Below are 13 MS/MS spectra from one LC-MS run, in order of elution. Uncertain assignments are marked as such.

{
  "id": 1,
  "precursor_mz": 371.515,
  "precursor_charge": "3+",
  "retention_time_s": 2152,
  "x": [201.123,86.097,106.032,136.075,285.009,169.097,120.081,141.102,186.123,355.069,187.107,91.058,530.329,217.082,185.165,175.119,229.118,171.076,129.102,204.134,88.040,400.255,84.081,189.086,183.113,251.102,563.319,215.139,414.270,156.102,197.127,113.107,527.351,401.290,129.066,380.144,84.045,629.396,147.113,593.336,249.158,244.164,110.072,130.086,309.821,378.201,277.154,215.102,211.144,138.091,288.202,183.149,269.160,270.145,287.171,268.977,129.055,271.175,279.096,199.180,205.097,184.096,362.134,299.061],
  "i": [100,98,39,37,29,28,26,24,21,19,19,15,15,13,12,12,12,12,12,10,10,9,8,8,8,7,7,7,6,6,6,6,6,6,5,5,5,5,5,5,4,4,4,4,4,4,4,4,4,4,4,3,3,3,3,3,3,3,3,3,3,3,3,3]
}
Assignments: -
Candidate sequences: not identified

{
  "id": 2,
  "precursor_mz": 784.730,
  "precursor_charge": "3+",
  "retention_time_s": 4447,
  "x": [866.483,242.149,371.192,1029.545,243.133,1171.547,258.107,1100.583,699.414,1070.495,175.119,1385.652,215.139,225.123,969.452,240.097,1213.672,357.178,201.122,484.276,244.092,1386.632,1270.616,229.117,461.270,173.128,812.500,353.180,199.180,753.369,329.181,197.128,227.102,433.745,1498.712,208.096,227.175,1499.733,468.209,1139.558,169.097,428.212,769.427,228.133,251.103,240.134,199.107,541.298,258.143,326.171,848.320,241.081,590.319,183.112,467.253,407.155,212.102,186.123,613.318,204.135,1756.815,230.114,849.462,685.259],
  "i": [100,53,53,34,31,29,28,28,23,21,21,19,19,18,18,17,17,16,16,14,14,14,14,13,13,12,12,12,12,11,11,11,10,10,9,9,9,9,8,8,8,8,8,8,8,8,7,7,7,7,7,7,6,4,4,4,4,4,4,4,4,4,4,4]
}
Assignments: 242.149: b2, 371.192: b3, 1171.547: y9, 1070.495: y8, 1385.652: y11, 225.123: b2-NH3, 969.452: y7, 357.178: internal QLD, 484.276: b4, 1270.616: y10, 461.270: y3, 353.180: b3-H2O, 753.369: y5, 1498.712: y12, 258.143: y2-H2O, 590.319: y4, 467.253: b4-NH3
Candidate sequences:
* IQEIIEQLDVTTSEYEK(cam)EK | 0.50
* IQEIIEQLDVTTSEYEKEK(cam) | 0.25
Same sequence; the site is what is uncertain.

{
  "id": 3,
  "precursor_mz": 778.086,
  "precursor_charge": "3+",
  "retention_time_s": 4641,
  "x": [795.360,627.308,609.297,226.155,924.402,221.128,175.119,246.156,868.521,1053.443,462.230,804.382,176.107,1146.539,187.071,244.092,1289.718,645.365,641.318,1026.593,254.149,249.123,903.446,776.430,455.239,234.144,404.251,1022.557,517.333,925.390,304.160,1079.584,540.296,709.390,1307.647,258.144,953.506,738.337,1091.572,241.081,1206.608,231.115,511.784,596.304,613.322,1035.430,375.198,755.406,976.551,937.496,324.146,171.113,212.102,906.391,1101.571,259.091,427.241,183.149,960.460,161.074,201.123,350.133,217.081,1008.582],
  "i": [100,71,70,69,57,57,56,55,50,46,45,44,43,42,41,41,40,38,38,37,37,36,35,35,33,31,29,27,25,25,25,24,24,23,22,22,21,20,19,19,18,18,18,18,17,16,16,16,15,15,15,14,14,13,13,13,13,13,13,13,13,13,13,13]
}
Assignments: -
Candidate sequences: none found

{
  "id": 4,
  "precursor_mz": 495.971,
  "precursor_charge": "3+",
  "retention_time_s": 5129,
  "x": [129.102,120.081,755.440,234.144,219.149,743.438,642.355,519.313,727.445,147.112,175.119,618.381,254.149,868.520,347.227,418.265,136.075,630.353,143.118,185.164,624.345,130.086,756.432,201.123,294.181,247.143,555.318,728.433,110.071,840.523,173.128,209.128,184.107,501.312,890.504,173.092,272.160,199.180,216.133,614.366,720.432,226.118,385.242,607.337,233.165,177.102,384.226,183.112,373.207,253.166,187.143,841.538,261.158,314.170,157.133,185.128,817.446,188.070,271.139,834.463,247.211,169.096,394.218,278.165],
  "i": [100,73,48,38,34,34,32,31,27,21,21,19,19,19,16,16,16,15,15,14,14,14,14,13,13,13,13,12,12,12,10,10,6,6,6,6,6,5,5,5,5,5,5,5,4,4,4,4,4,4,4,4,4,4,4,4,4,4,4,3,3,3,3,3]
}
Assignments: 129.102: y1-H2O, 755.440: b6, 234.144: y2, 642.355: b5, 519.313: y5, 727.445: a6, 147.112: y1, 618.381: y6, 254.149: internal VTA-H2O, 868.520: b7, 347.227: y3, 418.265: y4, 143.118: a1, 624.345: b5-H2O, 130.086: y1-NH3, 201.123: y4-NH3^2, 555.318: b4, 840.523: a7, 272.160: internal VTA, 216.133: y2-H2O, 385.242: internal LVTA, 373.207: internal TAIS, 278.165: b4^2
Candidate sequences:
* (cam)-IRVESLLVTAISK | 0.50
* IRVE(cam)SLLVTAISK | 0.10
Same sequence; the site is what is uncertain.

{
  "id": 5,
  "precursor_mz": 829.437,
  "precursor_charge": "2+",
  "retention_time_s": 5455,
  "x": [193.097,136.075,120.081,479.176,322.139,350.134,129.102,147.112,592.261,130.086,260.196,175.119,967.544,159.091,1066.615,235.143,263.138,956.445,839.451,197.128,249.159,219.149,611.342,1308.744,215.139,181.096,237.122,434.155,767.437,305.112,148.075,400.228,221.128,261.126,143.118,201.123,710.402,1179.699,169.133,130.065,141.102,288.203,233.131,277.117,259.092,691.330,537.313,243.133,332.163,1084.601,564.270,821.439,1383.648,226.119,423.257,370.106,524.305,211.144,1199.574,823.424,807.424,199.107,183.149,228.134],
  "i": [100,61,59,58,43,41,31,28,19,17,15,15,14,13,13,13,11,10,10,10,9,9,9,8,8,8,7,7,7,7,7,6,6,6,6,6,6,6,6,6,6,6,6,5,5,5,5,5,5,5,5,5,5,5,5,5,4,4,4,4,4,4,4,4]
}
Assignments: 193.097: a1, 136.075: imm Y, 479.176: b3, 322.139: a2, 350.134: b2, 129.102: y1-H2O, 147.112: y1, 592.261: b4, 130.086: y1-NH3, 260.196: y2, 967.544: y8, 1066.615: y9, 839.451: y7, 611.342: y5, 1308.744: y11, 215.139: internal EI-CO, 710.402: y6, 1179.699: y10, 259.092: internal EE, 691.330: b5, 243.133: internal EI, 564.270: a4, 821.439: y7-H2O, 423.257: y3, 524.305: y4
Candidate sequences:
* (cam)-YEEIVKEVSTYIK | 0.75

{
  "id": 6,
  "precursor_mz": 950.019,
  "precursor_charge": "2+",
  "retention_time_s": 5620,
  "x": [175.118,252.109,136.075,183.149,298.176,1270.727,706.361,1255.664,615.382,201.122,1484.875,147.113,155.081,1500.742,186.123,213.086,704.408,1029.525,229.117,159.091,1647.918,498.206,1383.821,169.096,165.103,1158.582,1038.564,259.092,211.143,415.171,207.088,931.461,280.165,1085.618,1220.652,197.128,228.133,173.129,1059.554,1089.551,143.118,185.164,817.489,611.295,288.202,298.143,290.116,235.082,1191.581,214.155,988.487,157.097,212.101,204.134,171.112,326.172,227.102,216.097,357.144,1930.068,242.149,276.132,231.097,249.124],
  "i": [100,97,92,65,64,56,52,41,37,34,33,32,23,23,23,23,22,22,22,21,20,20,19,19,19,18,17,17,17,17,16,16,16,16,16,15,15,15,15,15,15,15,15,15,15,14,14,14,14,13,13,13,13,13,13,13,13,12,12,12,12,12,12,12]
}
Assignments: 175.118: y1, 252.109: b2, 136.075: imm Y, 1270.727: y11, 615.382: y5, 1484.875: y13, 1647.918: y14, 498.206: b4-H2O, 1383.821: y12, 415.171: b3, 1085.618: y9, 611.295: b5-H2O
Candidate sequences:
* (cam)-GHYTIGKEIIDLVLDR | 0.30
* GH(cam)YTIGKEIIDLVLDR | 0.10
Same sequence; the site is what is uncertain.

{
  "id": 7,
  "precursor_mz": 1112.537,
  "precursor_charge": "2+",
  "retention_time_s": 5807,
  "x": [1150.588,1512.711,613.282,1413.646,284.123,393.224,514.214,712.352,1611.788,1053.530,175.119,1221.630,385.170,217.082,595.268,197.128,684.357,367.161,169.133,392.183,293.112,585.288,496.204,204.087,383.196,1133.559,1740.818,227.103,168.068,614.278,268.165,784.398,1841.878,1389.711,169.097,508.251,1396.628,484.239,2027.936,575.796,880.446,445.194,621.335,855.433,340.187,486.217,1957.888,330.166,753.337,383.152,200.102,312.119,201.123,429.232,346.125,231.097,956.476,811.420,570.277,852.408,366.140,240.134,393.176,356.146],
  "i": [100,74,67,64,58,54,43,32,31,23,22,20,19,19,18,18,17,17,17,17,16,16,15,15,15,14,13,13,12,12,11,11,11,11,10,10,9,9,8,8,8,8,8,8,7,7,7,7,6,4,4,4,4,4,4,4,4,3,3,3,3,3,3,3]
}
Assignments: 1512.711: b13, 613.282: y5, 1413.646: b12, 712.352: y6, 1611.788: b14, 175.119: y1, 595.268: b10^2, 1396.628: b12-NH3, 330.166: b3, 231.097: b2, 811.420: y7
Candidate sequences:
* (ac)-STVLEM(ox)RNAESHVVPEDPR | 0.30

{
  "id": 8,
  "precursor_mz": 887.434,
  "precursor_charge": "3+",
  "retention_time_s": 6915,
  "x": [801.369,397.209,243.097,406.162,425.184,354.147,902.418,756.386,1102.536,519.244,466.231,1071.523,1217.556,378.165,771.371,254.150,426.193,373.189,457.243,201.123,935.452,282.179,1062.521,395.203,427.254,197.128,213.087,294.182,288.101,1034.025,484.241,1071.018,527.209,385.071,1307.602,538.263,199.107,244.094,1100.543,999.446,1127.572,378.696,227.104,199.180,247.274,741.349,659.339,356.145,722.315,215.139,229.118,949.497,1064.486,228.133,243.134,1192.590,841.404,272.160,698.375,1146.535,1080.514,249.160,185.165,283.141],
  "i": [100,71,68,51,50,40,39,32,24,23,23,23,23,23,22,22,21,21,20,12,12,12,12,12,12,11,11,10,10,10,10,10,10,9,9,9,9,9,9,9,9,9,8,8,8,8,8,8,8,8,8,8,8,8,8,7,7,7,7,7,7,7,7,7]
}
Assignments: 1102.536: b19^2, 1071.523: y18^2 13C, 426.193: y6^2, 457.243: y3, 935.452: y15^2, 1062.521: y18-NH3^2, 294.182: y2, 1071.018: y18^2, 1307.602: y10, 244.094: b2, 1127.572: y19^2, 1064.486: y8, 1192.590: y9
Candidate sequences:
* (carb)-AEYLASIFGTEKDKVNC(cam)SFYFK | 0.30

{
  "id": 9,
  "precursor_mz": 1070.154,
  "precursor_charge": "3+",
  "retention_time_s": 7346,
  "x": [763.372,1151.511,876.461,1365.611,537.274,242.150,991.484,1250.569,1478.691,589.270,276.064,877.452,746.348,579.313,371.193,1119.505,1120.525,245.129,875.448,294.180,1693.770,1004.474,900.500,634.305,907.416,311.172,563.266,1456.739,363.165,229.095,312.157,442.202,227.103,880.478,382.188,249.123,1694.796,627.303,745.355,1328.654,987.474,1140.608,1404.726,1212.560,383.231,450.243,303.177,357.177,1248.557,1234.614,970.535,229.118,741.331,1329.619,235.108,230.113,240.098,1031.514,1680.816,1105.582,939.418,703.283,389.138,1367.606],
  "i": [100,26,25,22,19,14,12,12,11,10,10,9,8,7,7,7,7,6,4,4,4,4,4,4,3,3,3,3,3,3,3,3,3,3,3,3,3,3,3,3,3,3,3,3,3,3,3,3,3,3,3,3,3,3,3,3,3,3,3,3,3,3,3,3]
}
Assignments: 763.372: y6, 1151.511: y9, 876.461: y7, 1365.611: y11, 537.274: y4, 242.150: internal QL, 991.484: y8, 1250.569: y10, 1478.691: y12, 589.270: b5, 276.064: internal C(cam)D, 746.348: y6-NH3, 1693.770: y14, 1004.474: y16^2, 363.165: internal NFT, 442.202: b4, 227.103: internal PE, 382.188: y6^2, 249.123: internal FT, 745.355: y6-H2O, 450.243: y3, 303.177: y2, 357.177: internal QLD, 229.118: internal LD, 235.108: internal FS
Candidate sequences:
* VNNNFTFEFSQWSQLDVC(cam)DIPESFQR with an M+1 precursor | 0.98
Bond coverage: 14 of 25
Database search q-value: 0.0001

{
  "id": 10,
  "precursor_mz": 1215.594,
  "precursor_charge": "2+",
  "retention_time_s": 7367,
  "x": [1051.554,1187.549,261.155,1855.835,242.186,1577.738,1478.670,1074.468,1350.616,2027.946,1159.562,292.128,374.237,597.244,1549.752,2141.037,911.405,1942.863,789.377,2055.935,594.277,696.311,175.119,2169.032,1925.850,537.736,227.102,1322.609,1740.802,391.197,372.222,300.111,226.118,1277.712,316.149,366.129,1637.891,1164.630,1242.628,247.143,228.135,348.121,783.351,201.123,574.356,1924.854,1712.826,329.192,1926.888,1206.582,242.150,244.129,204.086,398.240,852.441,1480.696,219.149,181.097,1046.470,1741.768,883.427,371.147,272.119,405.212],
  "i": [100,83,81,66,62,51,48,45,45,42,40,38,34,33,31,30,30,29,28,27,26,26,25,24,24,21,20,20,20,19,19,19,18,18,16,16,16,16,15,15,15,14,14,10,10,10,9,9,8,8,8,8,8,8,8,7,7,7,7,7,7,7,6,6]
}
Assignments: 1187.549: b11, 261.155: y2, 1855.835: y16, 1577.738: b14, 1478.670: b13, 1350.616: b12, 1159.562: a11, 1549.752: a14, 789.377: b14^2, 594.277: b11^2, 1322.609: a12, 1740.802: y15, 391.197: y3-NH3, 244.129: y2-NH3
Candidate sequences:
* NVVFIDM(ox)GHSAYQVLVC(cam)AFNK with an M+2 precursor | 0.40

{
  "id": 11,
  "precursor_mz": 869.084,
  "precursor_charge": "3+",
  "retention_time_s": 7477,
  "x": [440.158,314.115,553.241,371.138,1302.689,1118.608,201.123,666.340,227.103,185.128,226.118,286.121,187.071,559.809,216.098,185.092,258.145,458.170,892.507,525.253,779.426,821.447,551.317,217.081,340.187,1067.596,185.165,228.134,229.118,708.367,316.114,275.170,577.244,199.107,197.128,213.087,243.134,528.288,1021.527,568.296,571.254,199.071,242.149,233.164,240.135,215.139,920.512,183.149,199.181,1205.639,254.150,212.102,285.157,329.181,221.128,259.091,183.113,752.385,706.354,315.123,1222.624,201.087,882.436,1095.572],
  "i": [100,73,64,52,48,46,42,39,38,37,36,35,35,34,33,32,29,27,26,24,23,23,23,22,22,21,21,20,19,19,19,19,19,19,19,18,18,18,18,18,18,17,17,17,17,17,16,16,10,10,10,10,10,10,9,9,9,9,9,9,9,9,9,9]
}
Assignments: -
Candidate sequences: unassigned

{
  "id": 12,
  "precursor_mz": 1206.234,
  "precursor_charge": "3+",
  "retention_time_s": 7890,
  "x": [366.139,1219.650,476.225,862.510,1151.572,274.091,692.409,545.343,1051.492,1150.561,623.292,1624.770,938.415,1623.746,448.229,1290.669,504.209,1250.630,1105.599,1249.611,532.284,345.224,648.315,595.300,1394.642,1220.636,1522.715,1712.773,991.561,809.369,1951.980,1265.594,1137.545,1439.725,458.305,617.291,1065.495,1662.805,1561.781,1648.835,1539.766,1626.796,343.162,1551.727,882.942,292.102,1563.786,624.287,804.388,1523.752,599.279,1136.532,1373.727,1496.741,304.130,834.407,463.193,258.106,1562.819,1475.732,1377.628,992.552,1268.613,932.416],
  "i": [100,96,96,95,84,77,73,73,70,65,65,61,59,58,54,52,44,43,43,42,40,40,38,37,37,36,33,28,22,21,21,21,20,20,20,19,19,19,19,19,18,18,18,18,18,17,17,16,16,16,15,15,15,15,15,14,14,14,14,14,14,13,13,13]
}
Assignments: 1219.650: y11, 862.510: y8, 692.409: y6, 545.343: y5, 1290.669: y12, 504.209: b5-H2O, 1105.599: y10, 345.224: y3, 991.561: y9, 1137.545: y21-NH3^2, 458.305: y4, 617.291: b6-H2O, 1648.835: y16-CH4SO, 804.388: y15-H2O^2, 258.106: b3, 932.416: b8-H2O
Candidate sequences:
* EAGYTIEWFEVISQSYSSTM(ox)ANNEGLFSLVAR with an M+1 precursor | 0.60
* EAGYTIEWFEVISQSYSSTM(ox)AN(deam)NEGLFSLVAR | 0.10
Either deamidation, or the instrument picked a heavier isotope.

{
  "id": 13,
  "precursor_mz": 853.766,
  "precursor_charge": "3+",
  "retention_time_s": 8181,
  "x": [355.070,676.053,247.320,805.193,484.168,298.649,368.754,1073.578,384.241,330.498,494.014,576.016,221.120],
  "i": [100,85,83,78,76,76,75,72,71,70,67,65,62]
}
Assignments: -
Candidate sequences: none found

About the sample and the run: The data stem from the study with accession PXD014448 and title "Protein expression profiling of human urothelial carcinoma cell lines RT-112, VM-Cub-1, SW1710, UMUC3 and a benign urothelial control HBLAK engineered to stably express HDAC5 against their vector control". organism=Homo sapiens. The protease here was trypsin. Note that the data were acquired on Q Exactive with HCD fragmentation.